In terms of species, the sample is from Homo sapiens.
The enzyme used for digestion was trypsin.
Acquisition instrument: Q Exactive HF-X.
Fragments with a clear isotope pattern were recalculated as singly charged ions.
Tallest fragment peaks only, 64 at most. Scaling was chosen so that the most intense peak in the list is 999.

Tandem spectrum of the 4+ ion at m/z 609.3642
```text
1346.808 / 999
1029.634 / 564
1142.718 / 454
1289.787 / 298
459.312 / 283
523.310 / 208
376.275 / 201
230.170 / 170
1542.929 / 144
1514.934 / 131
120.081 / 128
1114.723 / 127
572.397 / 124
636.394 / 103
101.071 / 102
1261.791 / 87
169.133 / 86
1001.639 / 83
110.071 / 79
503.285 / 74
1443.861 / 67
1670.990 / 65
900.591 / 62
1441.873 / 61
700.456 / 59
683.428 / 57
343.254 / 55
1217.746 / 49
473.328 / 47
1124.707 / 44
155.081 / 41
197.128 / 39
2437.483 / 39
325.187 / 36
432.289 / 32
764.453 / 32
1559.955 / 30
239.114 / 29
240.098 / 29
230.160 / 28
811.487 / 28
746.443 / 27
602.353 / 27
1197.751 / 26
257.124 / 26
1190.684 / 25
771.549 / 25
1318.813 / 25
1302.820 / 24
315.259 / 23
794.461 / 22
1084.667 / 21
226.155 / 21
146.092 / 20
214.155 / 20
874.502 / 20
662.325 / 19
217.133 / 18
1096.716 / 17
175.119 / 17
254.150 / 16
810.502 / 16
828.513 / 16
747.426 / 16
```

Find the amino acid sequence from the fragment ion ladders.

Converting the precursor at m/z 609.3642 (4+) to neutral mass gives 2433.428 Da.

Starting from water plus a proton (19.018), the y series reads from the C-terminus:
y1 376.275: +357.257 = K(+229.16)
y2 523.310: +147.035 = M(+15.99)
y3 636.394: +113.084 = L/I
y4 764.453: +128.059 = Q
Taking the last y ion from MH+ leaves 1669.98 = residues not identified by this step

Starting from a proton (1.007), the b series reads from the N-terminus:
b1 343.254: +342.247 = L/I with the terminal +229.16
b3 771.549: +428.295 = a mass that would fit A + K(+229.16)
b4 900.591: +129.042 = E
b5 1029.634: +129.043 = E
b6 1142.718: +113.084 = L/I
b7 1289.787: +147.069 = F
b8 1346.808: +57.021 = G
b9 1443.861: +97.053 = P
b10 1542.929: +99.068 = V
b11 1670.990: +128.061 = Q

So far the sequence reads [TMT6plex]-L(428.295 Da)EELFGPVQQLM[Oxidation]K[TMT6plex], with masses in place of the unread parts. I and L are not distinguished.

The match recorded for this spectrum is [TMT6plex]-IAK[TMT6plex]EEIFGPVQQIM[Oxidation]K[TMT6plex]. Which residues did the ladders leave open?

428.295: AK[TMT6plex], 428.295 by calculation
Calculated mass 2433.427 Da; observed 2433.428 Da.

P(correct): 99%
Identified fragments: imm Q at 101.071 | imm F at 120.081 | internal GP at 155.081 | internal PV-CO at 169.133 | internal PV at 197.128 | intact tag at 230.170 | internal GPV at 254.150 | internal QQ at 257.124 | a1+ at 315.259 | internal PVQ at 325.187 | b1+ at 343.254 | y1+ at 376.275 | y2-CH4SO+ at 459.312 | y2+ at 523.310 | y3-CH4SO+ at 572.397 | y3+ at 636.394 | y4-CH4SO+ at 700.456 | y4-H2O+ at 746.443 | y4-NH3+ at 747.426 | y4+ at 764.453 | b3+ at 771.549 | y5-CH4SO+ at 828.513 | b4+ at 900.591 | a5+ at 1001.639 | b5+ at 1029.634 | a6+ at 1114.723 | b6-H2O+ at 1124.707 | b6+ at 1142.718 | a7+ at 1261.791 | b7+ at 1289.787 | a8+ at 1318.813 | b8+ at 1346.808 | b9+ at 1443.861 | a10+ at 1514.934 | b10+ at 1542.929 | b11+ at 1670.990